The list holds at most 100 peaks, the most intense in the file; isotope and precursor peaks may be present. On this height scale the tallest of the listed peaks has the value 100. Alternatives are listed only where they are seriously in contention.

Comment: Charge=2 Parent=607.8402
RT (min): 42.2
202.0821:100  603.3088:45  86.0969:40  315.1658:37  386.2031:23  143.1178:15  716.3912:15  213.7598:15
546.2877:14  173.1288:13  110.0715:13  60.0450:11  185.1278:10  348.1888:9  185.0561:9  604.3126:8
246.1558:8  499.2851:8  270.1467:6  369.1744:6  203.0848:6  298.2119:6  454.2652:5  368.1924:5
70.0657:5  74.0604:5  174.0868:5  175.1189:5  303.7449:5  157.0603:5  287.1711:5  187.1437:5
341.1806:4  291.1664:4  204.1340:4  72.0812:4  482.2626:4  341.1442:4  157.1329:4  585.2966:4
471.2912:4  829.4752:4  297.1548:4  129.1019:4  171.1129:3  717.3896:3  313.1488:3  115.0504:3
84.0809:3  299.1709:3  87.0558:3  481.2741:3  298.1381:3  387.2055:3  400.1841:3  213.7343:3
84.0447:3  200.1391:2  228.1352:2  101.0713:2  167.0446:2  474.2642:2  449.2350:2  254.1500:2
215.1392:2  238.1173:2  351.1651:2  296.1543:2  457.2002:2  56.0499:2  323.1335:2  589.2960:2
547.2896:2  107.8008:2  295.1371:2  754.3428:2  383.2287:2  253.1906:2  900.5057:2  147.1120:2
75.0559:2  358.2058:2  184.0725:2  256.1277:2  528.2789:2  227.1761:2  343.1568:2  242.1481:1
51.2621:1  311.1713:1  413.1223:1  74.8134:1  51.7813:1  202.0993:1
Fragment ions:
147.1120	y1 +K
204.1340	y2 +G
291.1664	y3 +S
348.1888	y4 +G
449.2350	y5 +T
546.2877	y6 +P
603.3088	y7 +G
716.3912	y8 +L
829.4752	y9 +L
900.5057	y10 +A
202.0821	b2 +SN
315.1658	b3 +I
386.2031	b4 +A
499.2851	b5 +L
129.1019	y1-H2O
528.2789	y6-H2O
585.2966	y7-H2O
184.0725	b2-H2O
185.0561	b2-NH3
297.1548	b3-H2O
298.1381	b3-NH3
368.1924	b4-H2O
369.1744	b4-NH3
481.2741	b5-H2O
482.2626	b5-NH3
60.0450	a1
174.0868	a2
287.1711	a3
358.2058	a4
471.2912	a5
143.1178	int LG-CO
157.1329	int IA-CO
171.1129	int LG
185.1278	int IA
200.1391	int NI-CO
227.1761	int LL
228.1352	int NI
238.1173	int GPT-H2O
256.1277	int GPT
298.2119	int IAL
299.1709	int NIA
313.1488	int GPTG
400.1841	int PTGSG
70.0657	P immonium
74.0604	T immonium
84.0809	K-NH3 immonium
86.0969	L/I immonium
87.0558	N immonium
203.0848	b2 iso1
387.2055	b4 iso1
547.2896	y6 iso1
604.3126	y7 iso1
717.3896	y8 iso1
Possible peptides:
1) SNIALLGPTGSGK - 0.99
Modifications: none | Formula: C52H91N15O18 | Monoisotopic mass: 1213.6667 Da | Explained intensity: 77% | Bonds covered: 11 of 12 | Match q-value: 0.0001 | Organism: Fructobacillus tropaeoli

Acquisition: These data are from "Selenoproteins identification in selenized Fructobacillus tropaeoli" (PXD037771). The sample material stems from Fructobacillus tropaeoli. Sample details: strain: CRL 2034; material: cell-free extract; medium: MRSf; time: 24 h growth; extract: size-exclusion chromatography selenium peak fraction, trypsin digest. Digest: trypsin. The mass spectrometer used was Q Exactive HF, with HCD as the fragmentation method.